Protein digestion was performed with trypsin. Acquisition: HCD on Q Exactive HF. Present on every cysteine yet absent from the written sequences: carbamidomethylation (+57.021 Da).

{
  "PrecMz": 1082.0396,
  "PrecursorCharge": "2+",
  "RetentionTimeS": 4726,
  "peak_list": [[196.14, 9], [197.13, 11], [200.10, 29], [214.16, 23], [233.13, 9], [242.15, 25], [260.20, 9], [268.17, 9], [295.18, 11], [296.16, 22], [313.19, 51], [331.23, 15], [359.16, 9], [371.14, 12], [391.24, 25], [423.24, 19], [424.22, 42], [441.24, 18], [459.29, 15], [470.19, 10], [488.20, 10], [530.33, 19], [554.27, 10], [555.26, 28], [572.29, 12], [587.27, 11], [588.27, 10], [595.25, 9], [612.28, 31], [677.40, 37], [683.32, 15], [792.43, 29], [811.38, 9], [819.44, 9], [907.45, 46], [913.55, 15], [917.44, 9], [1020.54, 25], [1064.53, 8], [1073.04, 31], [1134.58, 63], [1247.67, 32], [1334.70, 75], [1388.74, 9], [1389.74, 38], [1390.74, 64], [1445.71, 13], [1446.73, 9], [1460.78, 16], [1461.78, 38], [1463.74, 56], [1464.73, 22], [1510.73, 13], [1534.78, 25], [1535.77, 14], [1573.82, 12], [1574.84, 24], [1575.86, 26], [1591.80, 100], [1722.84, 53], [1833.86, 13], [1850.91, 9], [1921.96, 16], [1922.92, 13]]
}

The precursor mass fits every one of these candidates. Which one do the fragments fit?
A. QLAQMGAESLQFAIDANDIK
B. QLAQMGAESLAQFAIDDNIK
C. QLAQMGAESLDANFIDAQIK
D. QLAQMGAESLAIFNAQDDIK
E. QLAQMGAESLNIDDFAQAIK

E.

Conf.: confident, 99%
Peak labels: 260.20 [y_2], 331.23 [y_3], 459.29 [y_4], 530.33 [y_5], 677.40 [y_6], 792.43 [y_7], 907.45 [y_8], 1020.54 [y_9], 1134.58 [y_10], 1247.67 [y_11], 1334.70 [y_12], 1463.74 [y_13], 1534.78 [y_14], 1591.80 [y_15], 1722.84 [y_16], 1850.91 [y_17], 1921.96 [y_18], 242.15 [b_2], 313.19 [b_3], 441.24 [b_4], 572.29 [b_5], 1446.73 [y_13-NH3], 1833.86 [y_17-NH3], 917.44 [y_17-NH3++], 295.18 [b_3-H2O], 296.16 [b_3-NH3], 423.24 [b_4-H2O], 424.22 [b_4-NH3], 554.27 [b_5-H2O], 555.26 [b_5-NH3], 612.28 [b_6-NH3], 683.32 [b_7-NH3], 811.38 [b_8-H2O], 214.16 [a_2], 1073.04 [parent-H2O++], 200.10 [int(AQ)]